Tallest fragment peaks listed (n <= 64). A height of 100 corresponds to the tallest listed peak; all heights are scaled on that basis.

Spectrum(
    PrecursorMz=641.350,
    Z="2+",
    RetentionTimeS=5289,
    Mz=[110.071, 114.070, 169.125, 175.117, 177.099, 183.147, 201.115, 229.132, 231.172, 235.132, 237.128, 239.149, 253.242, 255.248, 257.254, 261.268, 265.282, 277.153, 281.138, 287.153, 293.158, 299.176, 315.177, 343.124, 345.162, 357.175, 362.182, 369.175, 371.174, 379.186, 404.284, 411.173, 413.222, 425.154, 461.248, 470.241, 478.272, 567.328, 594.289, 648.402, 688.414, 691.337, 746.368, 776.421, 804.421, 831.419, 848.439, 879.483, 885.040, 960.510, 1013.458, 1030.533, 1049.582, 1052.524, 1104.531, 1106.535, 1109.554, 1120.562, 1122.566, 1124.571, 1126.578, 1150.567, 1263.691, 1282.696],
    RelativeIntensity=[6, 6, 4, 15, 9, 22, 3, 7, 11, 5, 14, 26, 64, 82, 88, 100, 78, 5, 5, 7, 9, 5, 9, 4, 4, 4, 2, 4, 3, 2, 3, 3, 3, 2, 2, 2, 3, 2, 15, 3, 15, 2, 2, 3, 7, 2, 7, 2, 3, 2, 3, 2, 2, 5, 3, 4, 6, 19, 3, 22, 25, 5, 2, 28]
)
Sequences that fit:
* (tmtpro)-EC(cam)PIVGFR (0.90)
Formula: C51[13C]7H93N13[15N]2O15S; Intensity explained: 9%; Precursor neutral mass: 1280.685 Da; Residues whose order the peaks leave open: V5-G6
Matched peaks:
* 175.117 = y_1
* 362.182 = y_3-NH3
* 461.248 = y_4-NH3
* 478.272 = y_4
* 594.289 = b_2
* 688.414 = y_6
* 691.337 = b_3
* 776.421 = a_4
* 804.421 = b_4
* 831.419 = y_7-NH3
* 848.439 = y_7
* 960.510 = b_6

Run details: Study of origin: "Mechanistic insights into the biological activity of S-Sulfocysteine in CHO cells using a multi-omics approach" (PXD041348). The biological material was derived from Cricetulus griseus. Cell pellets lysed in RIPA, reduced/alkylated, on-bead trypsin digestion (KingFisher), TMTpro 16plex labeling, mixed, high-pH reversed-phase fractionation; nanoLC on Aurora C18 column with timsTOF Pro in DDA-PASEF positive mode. enzyme=trypsin. MS instrument: timsTOF Pro.